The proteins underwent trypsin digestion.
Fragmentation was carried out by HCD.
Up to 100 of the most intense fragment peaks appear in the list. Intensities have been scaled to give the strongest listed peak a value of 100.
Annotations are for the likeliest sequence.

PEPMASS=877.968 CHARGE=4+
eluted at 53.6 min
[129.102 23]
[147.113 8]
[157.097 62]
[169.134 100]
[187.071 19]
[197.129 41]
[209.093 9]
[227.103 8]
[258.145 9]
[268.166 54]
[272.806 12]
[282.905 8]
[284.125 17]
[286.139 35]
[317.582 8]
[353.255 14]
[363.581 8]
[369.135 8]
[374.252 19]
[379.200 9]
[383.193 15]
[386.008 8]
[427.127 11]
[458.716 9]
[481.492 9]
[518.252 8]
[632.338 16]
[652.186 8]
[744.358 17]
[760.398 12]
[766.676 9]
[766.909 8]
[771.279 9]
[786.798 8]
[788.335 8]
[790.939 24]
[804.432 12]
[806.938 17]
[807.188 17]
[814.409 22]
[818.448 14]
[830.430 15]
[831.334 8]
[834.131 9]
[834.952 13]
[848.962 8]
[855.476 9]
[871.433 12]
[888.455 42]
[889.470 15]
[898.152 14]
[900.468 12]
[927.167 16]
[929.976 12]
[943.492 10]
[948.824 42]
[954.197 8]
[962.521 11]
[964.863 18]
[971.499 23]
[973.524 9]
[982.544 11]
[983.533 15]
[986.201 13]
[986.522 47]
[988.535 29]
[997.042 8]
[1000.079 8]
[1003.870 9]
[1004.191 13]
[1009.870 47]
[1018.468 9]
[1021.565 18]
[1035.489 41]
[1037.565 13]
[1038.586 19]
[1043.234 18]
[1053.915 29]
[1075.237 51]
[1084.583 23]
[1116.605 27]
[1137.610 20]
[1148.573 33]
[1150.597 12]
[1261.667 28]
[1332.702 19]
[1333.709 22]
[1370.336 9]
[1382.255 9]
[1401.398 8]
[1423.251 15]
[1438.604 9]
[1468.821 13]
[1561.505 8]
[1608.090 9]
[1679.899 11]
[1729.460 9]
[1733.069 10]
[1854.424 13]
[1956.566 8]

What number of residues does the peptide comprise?
Residues: 31.

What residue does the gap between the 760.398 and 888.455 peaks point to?
The observed gap, 128.057, agrees with the residue mass of glutamine (Q), 128.059.

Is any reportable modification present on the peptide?
Yes. To report: oxidation on M24.

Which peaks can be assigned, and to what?
m/z 147.113: y1 +K
m/z 374.252: y3 +RA
m/z 632.338: y5 +EE
m/z 760.398: y6 +Q
m/z 888.455: y7 +Q
m/z 1035.489: y8 +M(+15.99)
m/z 518.252: y8²⁺
m/z 1148.573: y9 +L
m/z 1261.667: y10 +L
m/z 1332.702: y11 +A
m/z 830.430: y14²⁺ +QQA
m/z 929.976: y16²⁺ +AQ
m/z 986.522: y17²⁺ +L
m/z 1009.870: y26³⁺
m/z 1075.237: y28³⁺ +PV
m/z 157.097: b2 +VG
m/z 286.139: b3 +E
m/z 383.193: b4 +P
m/z 871.433: y7-NH3
m/z 1018.468: y8-NH3
m/z 1084.583: y9-CH4SO
m/z 129.102: a2
m/z 258.145: a3
m/z 268.166: internal PVA
m/z 284.125: internal GEP
m/z 1333.709: y11 13C

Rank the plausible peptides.
1. VGEPVALSEEERLKLAQQQAALLM(+15.99)QQEERAK, very strong, 99%

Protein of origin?
Splicing factor 3B subunit 2 (SF3B2, Q13435), residues 135 to 165.

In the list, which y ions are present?
y1, y3, y5, y6, y7, y8, y9, y10, y11, y14, y16, y17, y26 and y28.

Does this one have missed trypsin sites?
Missed sites: 3, after R12, K14 and R29.

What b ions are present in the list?
b2, b3 and b4.